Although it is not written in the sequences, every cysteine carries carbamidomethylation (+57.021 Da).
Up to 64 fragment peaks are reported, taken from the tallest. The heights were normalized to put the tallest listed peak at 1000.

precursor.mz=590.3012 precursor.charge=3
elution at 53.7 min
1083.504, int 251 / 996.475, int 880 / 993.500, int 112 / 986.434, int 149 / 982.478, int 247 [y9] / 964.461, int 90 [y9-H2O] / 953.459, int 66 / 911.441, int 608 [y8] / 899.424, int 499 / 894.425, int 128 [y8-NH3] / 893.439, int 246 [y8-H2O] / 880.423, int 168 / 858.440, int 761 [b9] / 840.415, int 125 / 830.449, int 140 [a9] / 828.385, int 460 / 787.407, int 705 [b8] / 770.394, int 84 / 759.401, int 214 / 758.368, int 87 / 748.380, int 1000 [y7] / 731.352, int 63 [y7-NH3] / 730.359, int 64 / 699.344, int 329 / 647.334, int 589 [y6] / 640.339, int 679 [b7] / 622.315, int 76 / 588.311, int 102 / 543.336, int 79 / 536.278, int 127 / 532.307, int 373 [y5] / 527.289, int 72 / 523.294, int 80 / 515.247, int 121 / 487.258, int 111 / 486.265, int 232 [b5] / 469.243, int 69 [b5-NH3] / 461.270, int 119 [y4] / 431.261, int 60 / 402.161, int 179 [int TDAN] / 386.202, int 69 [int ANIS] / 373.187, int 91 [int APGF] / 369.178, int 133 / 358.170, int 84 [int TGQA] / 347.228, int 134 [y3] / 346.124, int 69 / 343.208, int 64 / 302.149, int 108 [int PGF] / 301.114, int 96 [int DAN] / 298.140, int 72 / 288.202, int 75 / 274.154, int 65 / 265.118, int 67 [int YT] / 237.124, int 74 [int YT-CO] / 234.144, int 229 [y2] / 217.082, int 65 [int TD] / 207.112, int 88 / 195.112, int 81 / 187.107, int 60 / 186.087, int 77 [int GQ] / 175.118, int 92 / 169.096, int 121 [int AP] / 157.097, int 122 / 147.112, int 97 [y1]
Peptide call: KTGQAPGFAYTDANISK (near certain, 99%)
Molecular formula: C78H121N21O26 | Calculated mass: 1767.8792 Da | Mass error: +1.5 ppm | Share of listed intensity explained: 59% | Backbone bonds with an ion: 11 of 16 | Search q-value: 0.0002 | Order taken from the database: K1-A5, P6-G7

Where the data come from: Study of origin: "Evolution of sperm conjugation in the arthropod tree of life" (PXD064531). Recorded for this sample: organism: Cuerna striata; material: spermatostyles (pooled from several males); extract: SDS-PAGE gel slice, in-gel tryptic digest; fraction: gel slice 2. Peptides were generated by digestion with trypsin. These spectra were measured on Orbitrap Fusion Lumos.